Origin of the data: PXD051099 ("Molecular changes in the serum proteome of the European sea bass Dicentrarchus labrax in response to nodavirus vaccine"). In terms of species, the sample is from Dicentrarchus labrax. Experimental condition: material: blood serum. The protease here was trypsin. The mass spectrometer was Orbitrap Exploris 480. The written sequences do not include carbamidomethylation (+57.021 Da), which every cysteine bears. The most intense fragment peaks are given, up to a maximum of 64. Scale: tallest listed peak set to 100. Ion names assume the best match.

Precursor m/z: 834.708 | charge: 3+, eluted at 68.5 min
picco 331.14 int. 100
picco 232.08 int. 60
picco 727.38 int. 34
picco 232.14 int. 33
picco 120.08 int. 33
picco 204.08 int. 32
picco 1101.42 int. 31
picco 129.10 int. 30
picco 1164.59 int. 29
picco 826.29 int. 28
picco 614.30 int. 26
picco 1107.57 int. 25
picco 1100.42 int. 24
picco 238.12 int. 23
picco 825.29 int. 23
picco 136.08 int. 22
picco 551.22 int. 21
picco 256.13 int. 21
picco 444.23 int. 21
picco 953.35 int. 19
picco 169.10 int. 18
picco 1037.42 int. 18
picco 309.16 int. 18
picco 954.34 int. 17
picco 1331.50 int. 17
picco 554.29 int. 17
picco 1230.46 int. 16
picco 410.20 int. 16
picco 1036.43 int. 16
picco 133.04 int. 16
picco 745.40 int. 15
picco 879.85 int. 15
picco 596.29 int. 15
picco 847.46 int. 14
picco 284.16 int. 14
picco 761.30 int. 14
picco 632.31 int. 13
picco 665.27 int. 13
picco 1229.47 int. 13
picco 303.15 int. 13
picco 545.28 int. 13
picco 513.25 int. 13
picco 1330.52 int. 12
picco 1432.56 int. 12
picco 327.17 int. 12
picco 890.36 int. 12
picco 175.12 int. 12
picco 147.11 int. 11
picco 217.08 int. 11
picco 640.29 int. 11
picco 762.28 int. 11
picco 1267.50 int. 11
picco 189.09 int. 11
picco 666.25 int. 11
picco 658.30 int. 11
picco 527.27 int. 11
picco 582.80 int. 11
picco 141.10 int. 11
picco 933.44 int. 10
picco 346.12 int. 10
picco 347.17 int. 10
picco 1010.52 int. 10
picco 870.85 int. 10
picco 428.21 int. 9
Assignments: 175.12 is y1 +R, 232.14 is y2 +G, 347.17 is y3 +D, 551.22 is y5 +GM[+15.9949], 665.27 is y6 +N, 825.29 is y7 +C, 953.35 is y8 +Q, 1100.42 is y9 +F, 1229.47 is y10 +E, 1330.52 is y11 +T, 232.08 is b2 +CA, 331.14 is b3 +V, 444.23 is b4 +I, 545.28 is b5 +T, 632.31 is b6 +S, 745.40 is b7 +I, 761.30 is y7-CH4SO, 1036.43 is y9-CH4SO, 870.85 is y16-NH3^2, 527.27 is b5-H2O, 614.30 is b6-H2O, 727.38 is b7-H2O, 133.04 is a1, 204.08 is a2, 303.15 is a3, 141.10 is PA-CO internal, 169.10 is PA internal, 189.09 is TS internal, 238.12 is PAS-H2O internal, 256.13 is PAS internal, 327.17 is PASA internal, 428.21 is PASAT internal, 120.08 is imm. F, 1101.42 is y9 M+1
Candidates:
* CAVITSIPASATTEFQCNGM[+15.9949]DGR | 99%
Molecular formula: C101H164N30O38S3
Calculated mass: 2501.0985 Da
Bonds covered: 16 of 22
Neutral mass: 2501.102 Da
Residues the ladder does not order: C1-A2, P8-T12, G19-M20